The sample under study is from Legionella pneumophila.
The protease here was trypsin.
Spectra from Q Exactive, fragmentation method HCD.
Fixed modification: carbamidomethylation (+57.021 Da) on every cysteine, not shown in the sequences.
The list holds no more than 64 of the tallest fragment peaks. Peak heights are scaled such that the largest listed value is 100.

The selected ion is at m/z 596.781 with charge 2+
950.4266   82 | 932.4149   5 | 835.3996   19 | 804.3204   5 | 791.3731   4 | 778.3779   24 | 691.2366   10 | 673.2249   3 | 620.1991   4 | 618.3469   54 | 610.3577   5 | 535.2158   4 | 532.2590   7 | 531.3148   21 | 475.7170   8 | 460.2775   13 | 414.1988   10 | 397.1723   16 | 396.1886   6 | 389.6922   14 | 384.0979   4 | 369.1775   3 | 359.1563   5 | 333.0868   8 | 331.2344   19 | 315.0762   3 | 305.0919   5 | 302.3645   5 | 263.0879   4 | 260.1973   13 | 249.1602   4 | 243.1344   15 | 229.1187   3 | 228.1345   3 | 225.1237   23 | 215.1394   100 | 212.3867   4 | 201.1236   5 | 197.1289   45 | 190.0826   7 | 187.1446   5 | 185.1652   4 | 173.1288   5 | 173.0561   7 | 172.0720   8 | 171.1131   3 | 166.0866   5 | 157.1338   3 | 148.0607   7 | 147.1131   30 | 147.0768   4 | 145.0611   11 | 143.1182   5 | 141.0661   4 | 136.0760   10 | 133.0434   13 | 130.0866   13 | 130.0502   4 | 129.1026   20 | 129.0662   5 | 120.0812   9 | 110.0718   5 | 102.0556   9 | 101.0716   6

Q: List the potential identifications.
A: ELN[+0.9840]GCSAEALK
Probability correct: 0.99
Other candidates: none found

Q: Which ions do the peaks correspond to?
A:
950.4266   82 y9 | 932.4149   5 y9-H2O | 835.3996   19 y8 | 804.3204   5 ? | 791.3731   4 ? | 778.3779   24 y7 | 691.2366   10 ? | 673.2249   3 ? | 620.1991   4 ? | 618.3469   54 y6 | 610.3577   5 ? | 535.2158   4 ? | 532.2590   7 y10++ | 531.3148   21 y5 | 475.7170   8 y9++ | 460.2775   13 y4 | 414.1988   10 ? | 397.1723   16 b4-H2O | 396.1886   6 ? | 389.6922   14 y7++ | 384.0979   4 ? | 369.1775   3 ? | 359.1563   5 int SAEA | 333.0868   8 int N[+0.9840]GC | 331.2344   19 y3 | 315.0762   3 ? | 305.0919   5 int GCS | 302.3645   5 ? | 263.0879   4 ? | 260.1973   13 y2 | 249.1602   4 ? | 243.1344   15 b2 | 229.1187   3 int LN[+0.9840] | 228.1345   3 ? | 225.1237   23 b2-H2O | 215.1394   100 a2 | 212.3867   4 ? | 201.1236   5 int LN[+0.9840]-CO | 197.1289   45 ? | 190.0826   7 ? | 187.1446   5 ? | 185.1652   4 ? | 173.1288   5 ? | 173.0561   7 int N[+0.9840]G | 172.0720   8 ? | 171.1131   3 ? | 166.0866   5 ? | 157.1338   3 ? | 148.0607   7 ? | 147.1131   30 y1 | 147.0768   4 ? | 145.0611   11 int N[+0.9840]G-CO | 143.1182   5 ? | 141.0661   4 ? | 136.0760   10 ? | 133.0434   13 imm C(cam) | 130.0866   13 y1-NH3 | 130.0502   4 ? | 129.1026   20 y1-H2O | 129.0662   5 ? | 120.0812   9 ? | 110.0718   5 ? | 102.0556   9 a1 | 101.0716   6 ?

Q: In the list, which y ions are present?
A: y1, y2, y3, y4, y5, y6, y7, y8, y9 and y10.

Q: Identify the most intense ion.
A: The ion a2 gives the peak at m/z 215.1394; it corresponds to the first 2 residues (EL), charge 1+, minus CO.

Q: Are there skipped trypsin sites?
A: None were missed.